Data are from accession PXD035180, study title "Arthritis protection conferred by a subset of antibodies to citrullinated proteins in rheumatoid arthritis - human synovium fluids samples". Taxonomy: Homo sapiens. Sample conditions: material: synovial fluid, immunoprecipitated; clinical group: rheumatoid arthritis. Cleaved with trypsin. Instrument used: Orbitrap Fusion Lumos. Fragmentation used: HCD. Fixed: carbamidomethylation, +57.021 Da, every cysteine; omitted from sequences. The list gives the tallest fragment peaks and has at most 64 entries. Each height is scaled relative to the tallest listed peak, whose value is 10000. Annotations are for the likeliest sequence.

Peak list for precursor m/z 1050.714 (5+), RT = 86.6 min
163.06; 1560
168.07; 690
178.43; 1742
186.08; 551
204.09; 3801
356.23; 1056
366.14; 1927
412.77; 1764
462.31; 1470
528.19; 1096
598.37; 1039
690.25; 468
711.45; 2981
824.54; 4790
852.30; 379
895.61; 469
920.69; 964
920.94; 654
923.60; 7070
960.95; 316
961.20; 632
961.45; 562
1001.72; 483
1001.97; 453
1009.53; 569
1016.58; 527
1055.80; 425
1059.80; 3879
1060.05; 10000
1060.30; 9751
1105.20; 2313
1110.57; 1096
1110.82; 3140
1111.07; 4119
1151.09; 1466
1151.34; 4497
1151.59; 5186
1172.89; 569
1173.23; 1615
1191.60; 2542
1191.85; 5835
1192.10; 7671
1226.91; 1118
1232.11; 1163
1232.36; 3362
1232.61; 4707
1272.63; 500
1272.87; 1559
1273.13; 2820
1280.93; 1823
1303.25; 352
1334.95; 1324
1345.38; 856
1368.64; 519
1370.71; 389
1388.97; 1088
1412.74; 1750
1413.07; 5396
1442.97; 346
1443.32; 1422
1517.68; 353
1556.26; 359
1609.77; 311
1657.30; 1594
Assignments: no ion series assigned
What it could be: not identified
Neutral mass: 5248.534 Da